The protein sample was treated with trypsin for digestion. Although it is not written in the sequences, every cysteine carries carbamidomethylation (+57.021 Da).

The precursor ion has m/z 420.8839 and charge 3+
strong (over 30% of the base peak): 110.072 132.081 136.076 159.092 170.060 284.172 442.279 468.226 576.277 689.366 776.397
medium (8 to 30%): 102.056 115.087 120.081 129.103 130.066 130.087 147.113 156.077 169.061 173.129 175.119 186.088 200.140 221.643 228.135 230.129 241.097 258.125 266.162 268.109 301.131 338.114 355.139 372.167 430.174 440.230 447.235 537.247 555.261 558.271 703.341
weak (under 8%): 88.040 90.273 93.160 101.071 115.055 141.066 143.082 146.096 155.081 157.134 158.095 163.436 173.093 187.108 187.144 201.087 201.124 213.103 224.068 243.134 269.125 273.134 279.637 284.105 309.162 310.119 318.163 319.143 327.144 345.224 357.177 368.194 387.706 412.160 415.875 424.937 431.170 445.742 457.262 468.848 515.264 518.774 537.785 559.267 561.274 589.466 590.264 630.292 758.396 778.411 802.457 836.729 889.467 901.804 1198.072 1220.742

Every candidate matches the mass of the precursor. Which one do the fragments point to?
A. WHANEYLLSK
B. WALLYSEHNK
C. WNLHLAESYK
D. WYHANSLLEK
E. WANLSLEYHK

E fits best.

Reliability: 99%
Annotation:
- 147.11: y1
- 284.17: y2
- 447.24: y3
- 576.28: y4
- 689.37: y5
- 776.40: y6
- 889.47: y7
- 537.79: y9^2
- 258.13: b2
- 372.17: b3
- 129.10: y1-H2O
- 130.09: y1-NH3
- 266.16: y2-H2O
- 558.27: y4-H2O
- 279.64: y4-H2O^2
- 758.40: y6-H2O
- 355.14: b3-NH3
- 468.23: b4-NH3
- 555.26: b5-NH3
- 230.13: a2
- 173.13: internal LS-CO
- 186.09: internal AN
- 200.14: internal NL-CO
- 201.12: internal LS
- 228.14: internal NL
- 243.13: internal LE
- 273.13: internal YH-CO
- 301.13: internal YH
- 412.16: internal EYH-H2O
- 430.17: internal EYH
- 102.06: Imm-E
- 110.07: Imm-H
- 136.08: Imm-Y
- 159.09: Imm-W
Probably mixed in: KMGSEGLIPGLR [z=3] - y1 175.12, y3 345.22, y4 442.28, b6 590.26, b7 703.34